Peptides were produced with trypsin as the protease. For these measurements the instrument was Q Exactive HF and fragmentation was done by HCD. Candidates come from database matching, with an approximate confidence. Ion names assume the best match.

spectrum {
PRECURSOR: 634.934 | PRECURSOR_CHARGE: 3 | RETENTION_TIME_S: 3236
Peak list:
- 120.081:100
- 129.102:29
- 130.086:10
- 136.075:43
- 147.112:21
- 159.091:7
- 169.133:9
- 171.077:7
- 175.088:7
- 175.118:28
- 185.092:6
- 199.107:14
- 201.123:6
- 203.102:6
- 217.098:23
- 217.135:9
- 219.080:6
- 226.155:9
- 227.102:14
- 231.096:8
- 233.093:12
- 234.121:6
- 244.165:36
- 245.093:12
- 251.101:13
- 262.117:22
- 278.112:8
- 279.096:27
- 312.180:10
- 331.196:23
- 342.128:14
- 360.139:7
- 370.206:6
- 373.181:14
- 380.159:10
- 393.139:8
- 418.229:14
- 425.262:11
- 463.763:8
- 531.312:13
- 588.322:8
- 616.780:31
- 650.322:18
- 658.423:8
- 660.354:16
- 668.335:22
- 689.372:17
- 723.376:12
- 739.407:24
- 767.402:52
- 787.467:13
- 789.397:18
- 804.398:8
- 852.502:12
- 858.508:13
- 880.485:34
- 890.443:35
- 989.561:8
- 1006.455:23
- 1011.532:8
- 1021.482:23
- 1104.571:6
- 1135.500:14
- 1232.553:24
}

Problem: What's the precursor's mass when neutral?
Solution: 1901.780 Da, obtained as 3 × (m/z − 1.00728).

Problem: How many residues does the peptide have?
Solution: Residues: 15.

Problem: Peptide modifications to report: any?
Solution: No, there is none to report.

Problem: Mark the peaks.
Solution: 175.118: y1 +R, 312.180: y2 +H, 425.262: y3 +L, 588.322: y4 +Y, 689.372: y5 +T, 804.398: y6 +D, 1006.455: y8 +DS, 1135.500: y9 +E, 1232.553: y10 +P, 616.780: y10²⁺, 262.117: b2 +FN, 245.093: b2-NH3, 234.121: a2, 342.128: internal-PED, 393.139: internal-NYD, 120.081: imm F, 136.075: imm Y

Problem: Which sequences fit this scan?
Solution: FNYDMPEDSDTYLHR (99%)

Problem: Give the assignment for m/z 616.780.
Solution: m/z 616.780 is y10²⁺: the last 10 residues (PEDSDTYLHR), charge 2+.

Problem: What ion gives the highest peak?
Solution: The identity of the m/z 120.081 peak is imm F: the immonium ion of phenylalanine.

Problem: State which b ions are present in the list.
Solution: b2.